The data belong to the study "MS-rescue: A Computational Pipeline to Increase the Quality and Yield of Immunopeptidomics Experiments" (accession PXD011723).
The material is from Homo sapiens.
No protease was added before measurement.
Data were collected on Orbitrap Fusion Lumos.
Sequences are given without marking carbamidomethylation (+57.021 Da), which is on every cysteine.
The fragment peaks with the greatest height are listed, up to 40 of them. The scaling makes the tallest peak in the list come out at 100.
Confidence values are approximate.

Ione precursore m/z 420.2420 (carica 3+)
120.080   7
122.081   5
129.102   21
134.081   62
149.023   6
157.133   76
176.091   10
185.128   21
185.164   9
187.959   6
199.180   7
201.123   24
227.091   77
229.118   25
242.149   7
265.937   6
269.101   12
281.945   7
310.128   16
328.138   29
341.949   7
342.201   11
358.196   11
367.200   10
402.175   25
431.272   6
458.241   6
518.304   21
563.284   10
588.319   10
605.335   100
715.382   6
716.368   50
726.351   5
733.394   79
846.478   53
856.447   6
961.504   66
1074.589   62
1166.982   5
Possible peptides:
  ALLDIQSSGRAK | almost certain
Chemical formula: C53H95N17O18; Share of listed intensity explained: 66%; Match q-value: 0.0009
Peak labels: 605.335: y6, 733.394: y7, 157.133: a2, 961.504: y9, 1074.589: y10, 846.478: y8, 716.368: y7-NH3, 229.118: int. LD, 201.123: y2-NH3, 518.304: y5, 129.102: y1-H2O, 185.128: b2, 358.196: y7-H2O²⁺, 342.201: int. LLD, 367.200: y7²⁺, 242.149: int. IQ, 715.382: y7-H2O, 431.272: y4